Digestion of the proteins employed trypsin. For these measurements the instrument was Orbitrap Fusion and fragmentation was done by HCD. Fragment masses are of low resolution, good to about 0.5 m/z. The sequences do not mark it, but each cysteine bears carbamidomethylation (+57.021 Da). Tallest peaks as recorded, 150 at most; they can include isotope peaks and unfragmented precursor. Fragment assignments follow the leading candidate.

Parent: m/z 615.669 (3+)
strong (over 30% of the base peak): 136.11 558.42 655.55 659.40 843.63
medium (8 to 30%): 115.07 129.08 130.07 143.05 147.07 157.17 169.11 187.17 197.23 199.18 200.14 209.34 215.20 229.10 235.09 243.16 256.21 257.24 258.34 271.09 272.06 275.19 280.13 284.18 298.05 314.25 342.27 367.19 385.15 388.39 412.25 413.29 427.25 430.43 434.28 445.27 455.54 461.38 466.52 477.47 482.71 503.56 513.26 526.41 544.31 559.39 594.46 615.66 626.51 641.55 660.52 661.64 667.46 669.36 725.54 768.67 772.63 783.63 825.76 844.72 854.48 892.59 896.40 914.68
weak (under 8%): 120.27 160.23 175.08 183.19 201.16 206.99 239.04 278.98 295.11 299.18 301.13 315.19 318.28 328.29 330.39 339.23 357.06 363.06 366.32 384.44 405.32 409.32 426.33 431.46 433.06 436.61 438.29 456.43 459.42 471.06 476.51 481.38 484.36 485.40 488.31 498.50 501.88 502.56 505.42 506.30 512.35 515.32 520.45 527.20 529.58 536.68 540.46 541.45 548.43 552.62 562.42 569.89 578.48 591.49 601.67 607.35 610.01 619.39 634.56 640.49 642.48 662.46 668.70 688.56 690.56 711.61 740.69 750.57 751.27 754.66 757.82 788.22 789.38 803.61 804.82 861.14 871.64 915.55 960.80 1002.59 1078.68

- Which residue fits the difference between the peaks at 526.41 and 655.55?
  Observed difference: 129.14. Matching residue: glutamate (E). Residue mass: 129.04.

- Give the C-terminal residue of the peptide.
  K, that is, lysine.

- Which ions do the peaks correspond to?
  136.11 immonium Y, 143.05 b2, 147.07 y1, 243.16 a3, 271.09 b3, 275.19 y2, 342.27 b4, 385.15 b8^2, 455.54 b5, 461.38 y3, 466.52 b9^2, 526.41 b6, 558.42 y4, 559.39 y4 iso1, 655.55 b7, 659.40 y5, 768.67 b8, 772.63 y6, 843.63 y7, 844.72 y7 iso1, 914.68 y8, 915.55 y8 iso1, 1002.59 b10

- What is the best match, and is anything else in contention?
  AAQALAEIYAALTPWQK 0.99

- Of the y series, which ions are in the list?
  y1, y2, y3, y4, y5, y6, y7 and y8.

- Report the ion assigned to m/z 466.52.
  Assignment for m/z 466.52: b9^2, i.e. the first 9 residues (AAQALAEIY), charge 2+.

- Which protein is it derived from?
  Acetyl-coenzyme A carboxylase carboxyl transferase subunit alpha (accA, A0A1S1P006), residues 47 to 63.

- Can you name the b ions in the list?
  b2, b3, b4, b5, b6, b7, b8, b9 and b10.